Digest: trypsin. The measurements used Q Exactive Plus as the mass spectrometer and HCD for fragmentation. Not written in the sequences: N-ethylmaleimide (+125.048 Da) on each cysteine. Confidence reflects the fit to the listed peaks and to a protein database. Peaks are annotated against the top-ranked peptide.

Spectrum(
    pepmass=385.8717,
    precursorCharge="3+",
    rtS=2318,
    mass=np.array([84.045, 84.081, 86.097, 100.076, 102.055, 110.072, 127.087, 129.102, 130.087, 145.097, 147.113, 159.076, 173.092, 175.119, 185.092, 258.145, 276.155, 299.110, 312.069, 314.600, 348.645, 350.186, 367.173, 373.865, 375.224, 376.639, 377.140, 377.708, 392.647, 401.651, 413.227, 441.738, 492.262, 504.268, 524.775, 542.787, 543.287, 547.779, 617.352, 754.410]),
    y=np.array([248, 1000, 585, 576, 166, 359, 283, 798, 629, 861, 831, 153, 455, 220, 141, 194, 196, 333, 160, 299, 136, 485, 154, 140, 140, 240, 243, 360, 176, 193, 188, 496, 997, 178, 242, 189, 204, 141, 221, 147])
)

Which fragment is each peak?
147.11 -> y1 +K; 276.16 -> y2 +E; 375.22 -> y3 +V; 504.27 -> y4 +E; 617.35 -> y5 +I; 754.41 -> y6 +H; 377.71 -> y6(2+); 413.23 -> y7(2+) +A; 441.74 -> y8(2+) +G; 492.26 -> y9(2+) +T; 542.79 -> y10(2+) +T; 173.09 -> b2 +AT; 129.10 -> y1-H2O; 130.09 -> y1-NH3; 258.15 -> y2-H2O; 145.10 -> a2; 159.08 -> internal TG; 367.17 -> internal TGAH; 84.05 -> imm(E-H2O); 84.08 -> imm(K-NH3); 86.10 -> imm(L/I); 102.06 -> imm(E); 110.07 -> imm(H); 543.29 -> y10(2+) M+1

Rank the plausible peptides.
1. ATTGAHIEVEK (99%)

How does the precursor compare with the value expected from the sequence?
m/z calculated: 385.8717. Resulting error: +0.1 ppm.

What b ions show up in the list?
b2.

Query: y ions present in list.
y1, y2, y3, y4, y5, y6, y7, y8, y9 and y10.